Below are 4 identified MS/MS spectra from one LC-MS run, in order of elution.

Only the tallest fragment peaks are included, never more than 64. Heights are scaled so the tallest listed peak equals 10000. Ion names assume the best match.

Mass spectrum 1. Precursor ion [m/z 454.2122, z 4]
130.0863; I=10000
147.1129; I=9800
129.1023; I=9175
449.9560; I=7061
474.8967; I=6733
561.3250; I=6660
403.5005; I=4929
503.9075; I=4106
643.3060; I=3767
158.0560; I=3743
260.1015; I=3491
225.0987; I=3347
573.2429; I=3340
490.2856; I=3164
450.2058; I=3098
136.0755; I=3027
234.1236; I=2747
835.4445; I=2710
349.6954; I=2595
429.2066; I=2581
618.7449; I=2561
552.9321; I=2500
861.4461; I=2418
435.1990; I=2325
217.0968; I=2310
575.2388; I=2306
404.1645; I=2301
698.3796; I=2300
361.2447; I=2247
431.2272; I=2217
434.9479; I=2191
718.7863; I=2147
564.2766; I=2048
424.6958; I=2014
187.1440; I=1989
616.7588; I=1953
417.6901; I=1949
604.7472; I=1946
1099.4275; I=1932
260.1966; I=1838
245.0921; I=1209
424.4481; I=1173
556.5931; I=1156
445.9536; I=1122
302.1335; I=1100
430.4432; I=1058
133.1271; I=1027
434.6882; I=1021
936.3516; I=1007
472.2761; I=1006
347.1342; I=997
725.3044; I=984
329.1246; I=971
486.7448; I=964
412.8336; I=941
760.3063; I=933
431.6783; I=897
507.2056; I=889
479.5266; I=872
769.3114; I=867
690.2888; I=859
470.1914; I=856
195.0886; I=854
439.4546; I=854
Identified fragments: {"129.1023": "y_1-H2O", "130.0863": "y_1-NH3", "136.0755": "imm Y", "147.1129": "y_1", "158.0560": "b_1", "195.0886": "internal HG", "225.0987": "internal SH", "260.1966": "y_2", "302.1335": "internal AET", "349.6954": "y_6++", "361.2447": "y_3", "404.1645": "b_7-NH3++", "429.2066": "y_11+++", "431.2272": "y_7++", "449.9560": "prec-NH3++++", "450.2058": "prec-NH3++++ iso1", "472.2761": "y_4-H2O", "474.8967": "y_12+++", "486.7448": "y_8-H2O++", "490.2856": "y_4", "503.9075": "y_13+++", "552.9321": "y_14+++", "561.3250": "y_5", "564.2766": "y_9++", "618.7449": "b_10-NH3++", "643.3060": "y_11++", "698.3796": "y_6", "718.7863": "b_12-NH3++", "769.3114": "b_13-NH3++", "861.4461": "y_7", "936.3516": "b_8-NH3", "1099.4275": "b_9-NH3"}
Peptide candidates:
1. (+43.01)-NFSHGTHEYHAETIK - secure
PTMs: carbamylation on the N-terminus
Formula: C79H112N24O26
Cleavages seen: 12 of 14

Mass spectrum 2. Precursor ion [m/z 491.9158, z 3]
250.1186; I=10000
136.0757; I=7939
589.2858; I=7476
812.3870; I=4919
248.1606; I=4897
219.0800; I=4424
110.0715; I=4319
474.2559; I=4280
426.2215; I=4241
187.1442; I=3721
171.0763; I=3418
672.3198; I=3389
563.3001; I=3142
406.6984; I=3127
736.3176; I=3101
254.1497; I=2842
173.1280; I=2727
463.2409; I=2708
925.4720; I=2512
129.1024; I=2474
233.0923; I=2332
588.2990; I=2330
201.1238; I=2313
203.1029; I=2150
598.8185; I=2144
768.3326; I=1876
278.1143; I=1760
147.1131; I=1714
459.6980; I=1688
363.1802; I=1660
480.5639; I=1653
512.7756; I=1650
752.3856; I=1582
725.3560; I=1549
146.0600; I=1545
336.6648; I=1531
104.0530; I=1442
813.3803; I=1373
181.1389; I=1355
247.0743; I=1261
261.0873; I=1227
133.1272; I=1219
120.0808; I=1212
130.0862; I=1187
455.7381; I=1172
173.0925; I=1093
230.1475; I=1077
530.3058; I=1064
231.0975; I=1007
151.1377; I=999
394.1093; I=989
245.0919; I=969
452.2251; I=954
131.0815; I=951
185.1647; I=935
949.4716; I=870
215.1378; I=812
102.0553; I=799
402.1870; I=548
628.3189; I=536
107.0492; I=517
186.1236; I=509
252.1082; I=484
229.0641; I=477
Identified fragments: {"102.0553": "imm E", "110.0715": "imm H", "129.1024": "y_1-H2O", "130.0862": "y_1-NH3", "136.0757": "imm Y", "147.1131": "y_1", "173.0925": "internal AT", "173.1280": "internal TV-CO", "201.1238": "internal TV", "203.1029": "internal ET-CO", "230.1475": "y_2-H2O", "231.0975": "internal ET", "248.1606": "y_2", "250.1186": "a_2", "252.1082": "internal HN", "261.0873": "b_2-NH3", "278.1143": "b_2", "363.1802": "y_6++", "406.6984": "y_7++", "452.2251": "internal ISHN", "463.2409": "y_8++", "474.2559": "y_4", "512.7756": "y_9++", "563.3001": "y_10++", "588.2990": "y_5", "598.8185": "y_11++", "725.3560": "y_6", "812.3870": "y_7", "925.4720": "y_8"}
Peptide candidates:
1. NYATVISHNPETK - secure
PTMs: none
Formula: C64H100N18O22
Cleavages seen: 10 of 12

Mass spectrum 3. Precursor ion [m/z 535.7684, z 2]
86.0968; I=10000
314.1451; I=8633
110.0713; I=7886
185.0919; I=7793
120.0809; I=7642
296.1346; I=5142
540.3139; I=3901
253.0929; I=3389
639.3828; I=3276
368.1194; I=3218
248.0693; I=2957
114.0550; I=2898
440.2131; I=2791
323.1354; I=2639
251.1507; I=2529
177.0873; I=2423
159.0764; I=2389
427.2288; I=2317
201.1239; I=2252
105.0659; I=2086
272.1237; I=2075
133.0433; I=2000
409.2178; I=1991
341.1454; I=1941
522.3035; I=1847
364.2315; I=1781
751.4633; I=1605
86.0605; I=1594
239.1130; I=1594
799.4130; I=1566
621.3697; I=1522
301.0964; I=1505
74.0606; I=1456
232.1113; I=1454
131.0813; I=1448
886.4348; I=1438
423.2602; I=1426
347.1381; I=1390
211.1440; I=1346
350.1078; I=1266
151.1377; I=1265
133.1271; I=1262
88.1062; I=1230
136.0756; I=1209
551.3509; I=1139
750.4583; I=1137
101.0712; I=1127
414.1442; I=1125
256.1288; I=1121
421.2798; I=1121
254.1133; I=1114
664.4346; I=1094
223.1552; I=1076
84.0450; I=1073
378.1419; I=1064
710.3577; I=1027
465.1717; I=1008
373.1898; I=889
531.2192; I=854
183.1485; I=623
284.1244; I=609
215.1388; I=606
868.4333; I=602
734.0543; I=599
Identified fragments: {"74.0606": "imm T", "86.0605": "a_1", "86.0968": "imm L/I", "110.0713": "imm H", "114.0550": "b_1", "133.0433": "imm C(cam)", "159.0764": "y_2-H2O", "177.0873": "y_2", "185.0919": "b_2", "223.1552": "internal LH-CO", "239.1130": "internal HT", "248.0693": "internal SC(+57.02)", "251.1507": "internal LH", "254.1133": "b_3-H2O", "272.1237": "b_3", "296.1346": "y_3-H2O", "314.1451": "y_3", "347.1381": "internal SC(+57.02)V", "364.2315": "internal LLH", "373.1898": "internal C(+57.02)VL", "409.2178": "y_4-H2O", "414.1442": "b_4-H2O", "427.2288": "y_4", "522.3035": "y_5-H2O", "531.2192": "b_5", "540.3139": "y_5", "621.3697": "y_6-H2O", "639.3828": "y_6", "799.4130": "y_7", "868.4333": "y_8-H2O"}
Peptide candidates:
1. (+42.01)-AASC(+57.02)VLLHTG - secure
PTMs: acetylation on the N-terminus and carbamidomethylation on C4
Formula: C45H75N13O15S
Cleavages seen: 8 of 9

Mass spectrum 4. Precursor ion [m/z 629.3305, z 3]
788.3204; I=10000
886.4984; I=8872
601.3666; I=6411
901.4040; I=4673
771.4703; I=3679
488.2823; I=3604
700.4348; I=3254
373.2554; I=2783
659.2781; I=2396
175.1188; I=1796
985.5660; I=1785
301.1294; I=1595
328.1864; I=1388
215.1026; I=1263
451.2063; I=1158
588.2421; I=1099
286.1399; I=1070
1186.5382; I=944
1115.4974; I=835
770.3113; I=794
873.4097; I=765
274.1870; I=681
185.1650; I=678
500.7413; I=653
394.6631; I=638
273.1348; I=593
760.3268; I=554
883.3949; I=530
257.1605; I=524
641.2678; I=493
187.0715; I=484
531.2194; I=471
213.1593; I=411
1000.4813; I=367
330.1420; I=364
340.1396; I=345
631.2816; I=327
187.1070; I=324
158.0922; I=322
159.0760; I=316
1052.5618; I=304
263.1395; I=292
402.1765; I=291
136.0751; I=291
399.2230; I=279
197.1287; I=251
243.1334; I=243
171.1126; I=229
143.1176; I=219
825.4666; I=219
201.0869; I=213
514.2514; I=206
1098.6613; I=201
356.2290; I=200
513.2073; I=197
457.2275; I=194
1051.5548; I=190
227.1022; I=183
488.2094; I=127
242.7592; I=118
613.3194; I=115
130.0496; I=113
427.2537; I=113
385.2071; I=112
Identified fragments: {"136.0751": "imm Y", "143.1176": "internal AV-CO", "158.0922": "y_1-NH3", "159.0760": "internal EG-CO", "171.1126": "internal AV", "175.1188": "y_1", "185.1650": "internal LV-CO", "187.0715": "internal EG", "187.1070": "internal VD-CO", "201.0869": "internal AE", "213.1593": "internal LV", "215.1026": "internal VD", "243.1334": "internal EL", "257.1605": "y_2-NH3", "273.1348": "a_2", "274.1870": "y_2", "286.1399": "internal VDA", "301.1294": "b_2", "328.1864": "internal LVD", "330.1420": "b_6++", "356.2290": "y_3-NH3", "373.2554": "y_3", "385.2071": "internal VDAV", "394.6631": "b_7++", "399.2230": "internal LVDA", "402.1765": "b_3", "427.2537": "internal VLDV", "451.2063": "b_8++", "457.2275": "internal ELVD", "488.2823": "y_4", "500.7413": "b_9++", "513.2073": "b_4-H2O", "531.2194": "b_4", "588.2421": "b_5", "601.3666": "y_5", "631.2816": "a_6", "641.2678": "b_6-H2O", "659.2781": "b_6", "700.4348": "y_6", "760.3268": "a_7", "770.3113": "b_7-H2O", "771.4703": "y_7", "788.3204": "b_7", "873.4097": "a_8", "883.3949": "b_8-H2O", "886.4984": "y_8", "901.4040": "b_8", "985.5660": "y_9", "1000.4813": "b_9", "1098.6613": "y_10", "1115.4974": "b_10", "1186.5382": "b_11"}
Peptide candidates:
1. HYTEGAELVDAVLDVVR - secure
PTMs: none
Formula: C83H132N22O28
Cleavages seen: 15 of 16

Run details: Sample source (organism): Homo sapiens. Dynamic SILAC proteomics measured protein degradation rates in quiescent human primary fibroblasts that were wild type, ATG5 knockout or ATG7 knockout. Cells were labeled with heavy arginine and lysine for 0 to 6 days to compare basal autophagic flux between genotypes. MS/MS fragmentation: HCD.